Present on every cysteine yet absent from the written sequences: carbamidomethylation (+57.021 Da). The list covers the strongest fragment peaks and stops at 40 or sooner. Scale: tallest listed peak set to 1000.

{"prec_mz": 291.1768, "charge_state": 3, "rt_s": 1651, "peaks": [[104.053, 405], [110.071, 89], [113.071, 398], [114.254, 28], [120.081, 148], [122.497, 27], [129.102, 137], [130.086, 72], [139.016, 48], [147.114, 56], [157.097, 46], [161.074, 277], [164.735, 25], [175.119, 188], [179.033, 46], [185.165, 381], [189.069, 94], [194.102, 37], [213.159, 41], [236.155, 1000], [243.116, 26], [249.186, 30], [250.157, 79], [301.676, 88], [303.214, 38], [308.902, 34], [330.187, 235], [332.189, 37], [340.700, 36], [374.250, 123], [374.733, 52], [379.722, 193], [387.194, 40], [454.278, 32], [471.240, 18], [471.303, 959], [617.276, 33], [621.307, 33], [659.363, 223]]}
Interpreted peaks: {"175.119": "y1", "303.214": "y2", "374.250": "y3", "471.303": "y4", "236.155": "y4(2+)", "301.676": "y5(2+)", "659.363": "y6", "330.187": "y6(2+)", "379.722": "y7(2+)", "213.159": "b2", "454.278": "y4-NH3", "185.165": "a2", "129.102": "VG-CO internal", "157.097": "VG internal", "161.074": "GM-CO internal", "189.069": "GM internal", "104.053": "M immonium"}
Leading candidate: LVGMPAKR
Conf.: 0.99
Molecular formula: C38H70N12O9S
Theoretical neutral mass: 870.5109 Da
Error: -2.7 ppm
Intensity explained: 76%
Order not shown by the fragments: none

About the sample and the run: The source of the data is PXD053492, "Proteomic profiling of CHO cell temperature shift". organism=Cricetulus griseus. The study asks how lowering culture temperature changes the proteome of a monoclonal antibody-producing CHO-K1 cell line. Shake-flask cultures were grown at 37 °C, and after 48 h some flasks were shifted to 31 °C while the others stayed at 37 °C. Cells were sampled for label-free LC-MS/MS proteomics. Sample conditions: strain: CHO-K1 (monoclonal antibody producing); material: cells; medium: SFM-II; treatment: 37 °C (no shift). Protease for the digest: trypsin. Instrument and fragmentation method: Orbitrap Eclipse, HCD.